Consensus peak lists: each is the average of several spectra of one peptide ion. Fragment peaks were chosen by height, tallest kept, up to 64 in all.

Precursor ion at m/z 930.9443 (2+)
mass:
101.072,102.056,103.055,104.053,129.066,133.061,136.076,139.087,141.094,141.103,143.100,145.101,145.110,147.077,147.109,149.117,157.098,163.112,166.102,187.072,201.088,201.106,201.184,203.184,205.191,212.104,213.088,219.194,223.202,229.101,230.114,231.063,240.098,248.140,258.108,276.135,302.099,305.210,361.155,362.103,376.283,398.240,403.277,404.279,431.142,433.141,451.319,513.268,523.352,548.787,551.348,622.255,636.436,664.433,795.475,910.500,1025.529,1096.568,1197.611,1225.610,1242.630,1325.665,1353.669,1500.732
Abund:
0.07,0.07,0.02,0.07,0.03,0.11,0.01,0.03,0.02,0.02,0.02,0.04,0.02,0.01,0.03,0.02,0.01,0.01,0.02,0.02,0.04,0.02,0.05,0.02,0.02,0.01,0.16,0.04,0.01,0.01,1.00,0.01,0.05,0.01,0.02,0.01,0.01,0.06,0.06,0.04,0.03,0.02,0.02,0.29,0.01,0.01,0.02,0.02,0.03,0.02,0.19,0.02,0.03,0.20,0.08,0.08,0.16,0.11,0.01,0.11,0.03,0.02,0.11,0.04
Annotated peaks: {"imm. Q": 101.072, "imm. E": 102.056, "imm. M": 104.053, "y1": 133.061, "int. DA": 187.072, "int. AE": 201.088, "int. MP-CO": 201.106, "y2-H2O": 212.104, "y2-NH3": 213.088, "int. MP": 229.101, "y2": 230.114, "int. DD": 231.063, "int. EQ-H2O": 240.098, "int. QF-CO": 248.140, "int. EQ": 258.108, "int. QF": 276.135, "int. DDA": 302.099, "whole tag": 305.210, "y3": 361.155, "int. MDD": 362.103, "a1": 376.283, "b1": 404.279, "int. DDAE": 431.142, "int. MDDA": 433.141, "a2": 523.352, "b2": 551.348, "a3": 636.436, "b3": 664.433, "b4": 795.475, "b5": 910.500, "b6": 1025.529, "b7": 1096.568, "a8": 1197.611, "b8": 1225.610, "a9": 1325.665, "b9": 1353.669, "b10": 1500.732}
First choice: [+304.2054]-VFIMDDAEQFMPN (confidence 0.99)
Share of listed intensity explained: 85% | Bonds covered: 12 of 12 | Protein's organism: Escherichia coli | Order not shown by the fragments: none

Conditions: Species sampled: Escherichia coli. Fragmentation used: HCD.